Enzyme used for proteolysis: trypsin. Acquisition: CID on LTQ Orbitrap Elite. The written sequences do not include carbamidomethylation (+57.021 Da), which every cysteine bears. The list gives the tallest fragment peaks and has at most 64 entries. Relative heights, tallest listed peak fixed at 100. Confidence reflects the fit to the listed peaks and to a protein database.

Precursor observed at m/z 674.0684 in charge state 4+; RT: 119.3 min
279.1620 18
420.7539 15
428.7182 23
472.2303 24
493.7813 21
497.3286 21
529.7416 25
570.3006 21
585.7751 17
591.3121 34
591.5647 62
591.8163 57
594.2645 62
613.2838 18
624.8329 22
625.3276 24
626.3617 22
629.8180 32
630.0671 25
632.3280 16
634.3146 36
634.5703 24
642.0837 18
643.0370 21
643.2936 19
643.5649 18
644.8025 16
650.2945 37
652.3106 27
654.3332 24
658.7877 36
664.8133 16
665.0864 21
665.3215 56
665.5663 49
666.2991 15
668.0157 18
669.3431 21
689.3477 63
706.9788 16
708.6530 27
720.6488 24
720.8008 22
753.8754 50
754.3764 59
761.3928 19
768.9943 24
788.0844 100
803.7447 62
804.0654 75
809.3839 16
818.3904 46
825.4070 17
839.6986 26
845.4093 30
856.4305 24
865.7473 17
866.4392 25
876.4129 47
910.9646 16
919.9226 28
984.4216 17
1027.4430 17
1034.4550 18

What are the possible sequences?
RNLLEDDSDEEEDFFLRGPSGPR (prob. 99%)

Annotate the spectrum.
y6 570.3006
y9^2+ 493.7813
y11^2+ 624.8329
y12^2+ 689.3477
y13^2+ 753.8754
y14^2+ 818.3904
y16^3+ 613.2838
y18^2+ 1034.4550
b4 497.3286
b5 626.3617
b7 856.4305
b7^2+ 428.7182
b8^2+ 472.2303
b9^2+ 529.7416
b10^2+ 594.2645
b11^2+ 658.7877
b16^2+ 984.4216
b17^3+ 708.6530
y14-18^2+ 809.3839
y13^2+ isotope 754.3764